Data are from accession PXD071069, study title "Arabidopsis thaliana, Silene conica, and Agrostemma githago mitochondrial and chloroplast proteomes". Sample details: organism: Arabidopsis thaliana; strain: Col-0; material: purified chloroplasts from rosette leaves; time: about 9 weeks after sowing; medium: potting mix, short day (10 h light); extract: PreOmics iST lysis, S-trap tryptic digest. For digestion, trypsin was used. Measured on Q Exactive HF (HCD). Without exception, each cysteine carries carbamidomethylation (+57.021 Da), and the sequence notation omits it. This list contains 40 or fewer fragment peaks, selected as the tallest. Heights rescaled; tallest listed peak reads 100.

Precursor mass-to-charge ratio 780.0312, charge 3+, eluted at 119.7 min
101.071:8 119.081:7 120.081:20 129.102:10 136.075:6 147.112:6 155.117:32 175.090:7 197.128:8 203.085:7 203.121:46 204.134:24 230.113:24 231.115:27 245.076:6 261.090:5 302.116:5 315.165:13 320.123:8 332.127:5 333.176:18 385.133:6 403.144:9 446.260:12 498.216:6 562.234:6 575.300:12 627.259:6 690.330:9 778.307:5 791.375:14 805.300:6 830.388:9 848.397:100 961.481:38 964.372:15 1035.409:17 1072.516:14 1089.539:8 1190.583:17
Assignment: VMAMESEADALTQIGTDELEGK (firm)
Mods: none
Chemical formula: C96H160N24O39S2
Calculated monoisotopic mass: 2337.0716 Da
Mass error: +0.1 ppm
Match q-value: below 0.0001
Peak assignments: y8 = 848.397; a2 = 203.121; y9 = 961.481; b2 = 231.115; y2 = 204.134; internal-TQ = 230.113; y3 = 333.176; b10 = 1035.409; y11 = 1190.583; b9 = 964.372; y10-NH3 = 1072.516; y7 = 791.375; y3-H2O = 315.165; y5 = 575.300; y4 = 446.260; y1-H2O = 129.102; y6 = 690.330; internal-SEAD = 403.144; y8-H2O = 830.388; imm. Q = 101.071; y10 = 1089.539; internal-MA-CO = 175.090; internal-MA = 203.085; b5 = 562.234; y1 = 147.112; internal-DE = 245.076; internal-ME = 261.090; internal-AME = 332.127; b7 = 778.307